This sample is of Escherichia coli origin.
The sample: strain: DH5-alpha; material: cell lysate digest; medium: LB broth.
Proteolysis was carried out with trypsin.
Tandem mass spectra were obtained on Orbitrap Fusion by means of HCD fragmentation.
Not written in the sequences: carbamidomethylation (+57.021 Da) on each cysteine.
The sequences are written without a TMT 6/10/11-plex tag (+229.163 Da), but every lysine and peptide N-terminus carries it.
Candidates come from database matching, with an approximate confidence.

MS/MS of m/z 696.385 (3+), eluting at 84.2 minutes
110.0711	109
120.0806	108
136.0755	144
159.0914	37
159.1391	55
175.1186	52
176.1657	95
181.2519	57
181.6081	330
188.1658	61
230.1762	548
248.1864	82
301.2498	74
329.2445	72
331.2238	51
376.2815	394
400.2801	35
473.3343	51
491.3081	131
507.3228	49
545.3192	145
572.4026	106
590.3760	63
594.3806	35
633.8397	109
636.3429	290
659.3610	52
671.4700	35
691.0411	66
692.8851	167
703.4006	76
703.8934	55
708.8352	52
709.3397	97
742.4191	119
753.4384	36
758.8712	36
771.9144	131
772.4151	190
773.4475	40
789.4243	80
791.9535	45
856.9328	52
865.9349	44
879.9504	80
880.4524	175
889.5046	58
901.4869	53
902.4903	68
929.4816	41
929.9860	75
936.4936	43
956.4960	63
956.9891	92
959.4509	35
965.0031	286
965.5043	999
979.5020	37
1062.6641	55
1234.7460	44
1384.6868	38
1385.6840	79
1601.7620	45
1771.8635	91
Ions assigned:
- 376.2815: y1 +K
- 572.4026: y3 +PV
- 671.4700: y4 +V
- 633.8397: y9++
- 771.9144: y11++ +YL
- 879.9504: y13++ +TD
- 329.2445: b1 +V
- 545.3192: b3 +TD
- 301.2498: a1
- 136.0755: Y immonium
- 772.4151: y11++ iso1
Top hit: VTDYLQMGQEVPVK + a sodium ion in place of a proton (+21.982 Da) (site open) (very low, 30%)
Neutral mass: 2086.133 Da